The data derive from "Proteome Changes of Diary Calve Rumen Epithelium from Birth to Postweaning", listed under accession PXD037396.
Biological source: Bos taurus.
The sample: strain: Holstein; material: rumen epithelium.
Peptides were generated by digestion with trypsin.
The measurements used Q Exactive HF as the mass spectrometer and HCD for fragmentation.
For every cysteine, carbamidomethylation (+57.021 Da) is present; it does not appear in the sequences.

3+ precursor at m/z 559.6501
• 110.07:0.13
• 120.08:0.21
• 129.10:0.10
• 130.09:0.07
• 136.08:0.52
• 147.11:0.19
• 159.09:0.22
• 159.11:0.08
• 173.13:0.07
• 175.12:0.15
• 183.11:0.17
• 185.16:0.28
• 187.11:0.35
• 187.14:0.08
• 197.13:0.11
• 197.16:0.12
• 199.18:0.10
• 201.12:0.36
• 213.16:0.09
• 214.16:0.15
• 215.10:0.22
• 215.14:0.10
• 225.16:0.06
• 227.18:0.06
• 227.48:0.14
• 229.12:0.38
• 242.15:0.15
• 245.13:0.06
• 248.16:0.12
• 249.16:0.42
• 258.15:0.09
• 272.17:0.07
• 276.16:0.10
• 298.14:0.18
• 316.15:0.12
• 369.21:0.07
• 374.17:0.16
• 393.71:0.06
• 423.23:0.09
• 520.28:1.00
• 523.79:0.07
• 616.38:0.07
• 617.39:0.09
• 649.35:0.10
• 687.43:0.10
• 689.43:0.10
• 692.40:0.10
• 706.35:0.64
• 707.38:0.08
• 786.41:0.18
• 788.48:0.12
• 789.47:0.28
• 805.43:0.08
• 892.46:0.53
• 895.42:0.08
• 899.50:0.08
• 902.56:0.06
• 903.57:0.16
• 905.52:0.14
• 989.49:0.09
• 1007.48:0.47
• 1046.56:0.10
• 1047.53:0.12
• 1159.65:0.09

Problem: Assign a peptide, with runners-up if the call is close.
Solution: YLQIIFLHSNSITK, very strong, 99%

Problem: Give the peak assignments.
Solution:
imm. H 110.07
imm. F 120.08
y1-H2O 129.10
y1-NH3 130.09
imm. Y 136.08
y1 147.11
y2 248.16
a2 249.16
y7^2 393.71
y9^2 523.79
y6 649.35
y12-NH3^2 692.40
y7 786.41
y8 899.50
y9 1046.56
y10 1159.65

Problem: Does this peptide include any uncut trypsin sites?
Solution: None present.

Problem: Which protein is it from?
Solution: Asporin (ASPN, Q3ZBN5), residues 303 to 316.

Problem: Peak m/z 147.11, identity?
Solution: You are looking at y1 at m/z 147.11, which corresponds to the last residue (K), charge 1+.

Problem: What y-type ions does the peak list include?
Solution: y1, y2, y6, y7, y8, y9 and y10.